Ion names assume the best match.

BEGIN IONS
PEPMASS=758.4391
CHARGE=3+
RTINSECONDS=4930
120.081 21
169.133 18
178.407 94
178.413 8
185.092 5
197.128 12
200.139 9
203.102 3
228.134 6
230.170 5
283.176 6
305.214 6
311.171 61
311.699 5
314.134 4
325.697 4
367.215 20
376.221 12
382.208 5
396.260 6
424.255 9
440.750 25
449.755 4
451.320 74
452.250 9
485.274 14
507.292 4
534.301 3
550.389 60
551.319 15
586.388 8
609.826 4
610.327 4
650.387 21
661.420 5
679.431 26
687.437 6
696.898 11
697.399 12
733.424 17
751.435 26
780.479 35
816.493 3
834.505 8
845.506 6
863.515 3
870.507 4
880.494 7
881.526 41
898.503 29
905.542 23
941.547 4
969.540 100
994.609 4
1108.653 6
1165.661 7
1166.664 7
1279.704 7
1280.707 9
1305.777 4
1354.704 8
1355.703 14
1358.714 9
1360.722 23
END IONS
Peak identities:
- y1, 451.320
- y2, 550.389
- y3, 679.431
- y4, 780.479
- y5, 881.526
- y6, 994.609
- y7, 1108.653
- b1, 452.250
- b2, 551.319
- b3, 650.387
- b4, 751.435
- b5, 898.503
- b6, 969.540
- b8, 1165.661
- b9, 1279.704
- y3-H2O, 661.420
- y5-H2O, 863.515
- b3-CH4SO, 586.388
- b4-CH4SO, 687.437
- b4-H2O, 733.424
- b5-CH4SO, 834.505
- b5-H2O, 880.494
- b6-CH4SO, 905.542
- a1, 424.255
- a5, 870.507
- a6, 941.547
- int(PV-CO), 169.133
- int(TT-H2O), 185.092
- int(PV), 197.128
- int(NI-CO), 200.139
- int(TT), 203.102
- int(NI), 228.134
- int(PVN), 311.171
- int(APVN), 382.208
- F immonium, 120.081
- cleaved tag, 305.214
- b8 M+1, 1166.664
- b9 M+1, 1280.707
Proposed sequence: [TMTpro]-M[Oxidation]VVTFAPVNITTEVK[TMTpro]
Certainty: 99%
Modified residues: a TMTpro tag on the N-terminus, oxidation on M1 and a TMTpro tag on K15 | Molecular formula: C91[13C]14H175N19[15N]4O29S | Theoretical neutral mass: 2272.2998 Da | Precursor mass error: -1.9 ppm | Cleavages seen: 13 of 14 | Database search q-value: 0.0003 | Protein match: Elongation factor 1-alpha 2 (EEF1A2, Q05639) | Residues: 276-290 | Protein's organism: Homo sapiens | Observed mass: 2272.295 Da | Peptide ends: one end was not made by the enzyme

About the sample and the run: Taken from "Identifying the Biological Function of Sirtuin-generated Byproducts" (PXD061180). Source organism: Homo sapiens. Recorded for this sample: strain: HCT116; material: cell lysate; extract: soluble fraction after 48-58 °C heat gradient; multiplexed treatments: water control, O-acetyl-ADP-ribose, ADP-ribose, nicotinamide, NAD, AMP (1 mM each). The protease here was trypsin. Fragment spectra were generated by HCD and measured on Orbitrap Fusion Lumos.